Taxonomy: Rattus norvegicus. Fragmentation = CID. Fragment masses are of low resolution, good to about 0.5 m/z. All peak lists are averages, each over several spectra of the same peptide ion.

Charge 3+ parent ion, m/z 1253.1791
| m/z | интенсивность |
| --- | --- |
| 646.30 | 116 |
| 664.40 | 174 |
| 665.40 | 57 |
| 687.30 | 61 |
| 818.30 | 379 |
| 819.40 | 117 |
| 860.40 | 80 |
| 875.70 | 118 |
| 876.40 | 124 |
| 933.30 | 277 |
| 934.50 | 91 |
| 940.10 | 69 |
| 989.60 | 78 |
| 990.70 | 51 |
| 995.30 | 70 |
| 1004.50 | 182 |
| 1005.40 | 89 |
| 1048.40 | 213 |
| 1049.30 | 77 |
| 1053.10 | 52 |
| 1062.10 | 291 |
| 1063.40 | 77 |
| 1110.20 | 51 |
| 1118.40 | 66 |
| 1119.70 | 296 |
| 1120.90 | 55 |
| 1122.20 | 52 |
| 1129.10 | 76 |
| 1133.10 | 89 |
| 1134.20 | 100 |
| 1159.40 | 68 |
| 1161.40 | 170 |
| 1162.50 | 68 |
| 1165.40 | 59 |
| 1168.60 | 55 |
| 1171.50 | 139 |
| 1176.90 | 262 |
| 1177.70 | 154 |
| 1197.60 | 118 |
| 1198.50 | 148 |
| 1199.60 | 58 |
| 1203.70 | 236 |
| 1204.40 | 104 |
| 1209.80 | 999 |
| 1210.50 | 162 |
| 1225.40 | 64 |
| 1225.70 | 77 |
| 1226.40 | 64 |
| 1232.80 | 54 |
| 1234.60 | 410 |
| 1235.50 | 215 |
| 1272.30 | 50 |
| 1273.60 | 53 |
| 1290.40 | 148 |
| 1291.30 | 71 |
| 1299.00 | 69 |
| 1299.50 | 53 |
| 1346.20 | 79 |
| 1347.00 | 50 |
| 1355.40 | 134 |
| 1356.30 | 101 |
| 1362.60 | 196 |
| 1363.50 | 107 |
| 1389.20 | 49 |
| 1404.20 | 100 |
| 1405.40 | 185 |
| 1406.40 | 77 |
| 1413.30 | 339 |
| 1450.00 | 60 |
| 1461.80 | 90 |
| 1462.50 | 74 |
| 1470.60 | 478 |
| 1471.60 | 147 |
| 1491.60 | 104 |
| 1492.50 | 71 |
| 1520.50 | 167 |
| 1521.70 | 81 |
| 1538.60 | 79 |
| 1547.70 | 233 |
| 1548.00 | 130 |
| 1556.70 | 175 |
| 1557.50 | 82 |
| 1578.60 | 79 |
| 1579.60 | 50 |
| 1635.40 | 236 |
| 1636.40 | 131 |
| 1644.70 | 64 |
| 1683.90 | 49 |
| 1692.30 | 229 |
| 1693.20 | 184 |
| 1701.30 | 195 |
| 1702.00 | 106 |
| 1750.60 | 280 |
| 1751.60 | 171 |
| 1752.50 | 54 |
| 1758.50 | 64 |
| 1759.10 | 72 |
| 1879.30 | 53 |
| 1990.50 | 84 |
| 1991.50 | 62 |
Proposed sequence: LKDLGHPVEEEDESGDQEDDDDELDDGDRDQDI
P(correct): 0.99
Elemental formula: C149H225N41O73
Calculated mass: 3756.5154 Da
Matched intensity: 59%
Bonds covered: 19 of 32
Source protein: General vesicular transport factor p115 (Uso1, P41542)
Location: 927-959
Organism: Rattus norvegicus
Assignments: 818.30 = y7, 933.30 = y8, 1048.40 = y9, 1161.40 = y10, 1290.40 = y11, 1405.40 = y12, 1520.50 = y13, 1635.40 = y14, 1134.20 = y20++, 1198.50 = y21++, 1644.70 = y29++, 1701.30 = y30++, 1758.50 = y31++, 664.40 = b6, 860.40 = b8, 989.60 = b9, 1118.40 = b10, 1362.60 = b12, 1491.60 = b13, 1578.60 = b14, 1119.70 = b20++, 1176.90 = b21++, 1234.60 = b22++, 1299.00 = b23++, 1355.40 = b24++, 1413.30 = b25++, 1470.60 = b26++, 1556.70 = b28++, 1404.20 = b25-H2O++, 646.30 = y5 or b6-H2O, 875.70 = b16++ or y15++, 1004.50 = y17++ or b18++, 1062.10 = b19++ or y18++, 1547.70 = y27++ or b28-H2O++, 1692.30 = b30++ or y30-H2O++, 1750.60 = y15 or b16, 665.40 = b6 isotope, 819.40 = y7 isotope, 990.70 = b9 isotope, 1049.30 = y9 isotope, 1162.50 = y10 isotope, 1291.30 = y11 isotope, 1363.50 = b12 isotope, 1406.40 = y12 isotope, 1492.50 = b13 isotope, 1521.70 = y13 isotope, 1579.60 = b14 isotope, 1636.40 = y14 isotope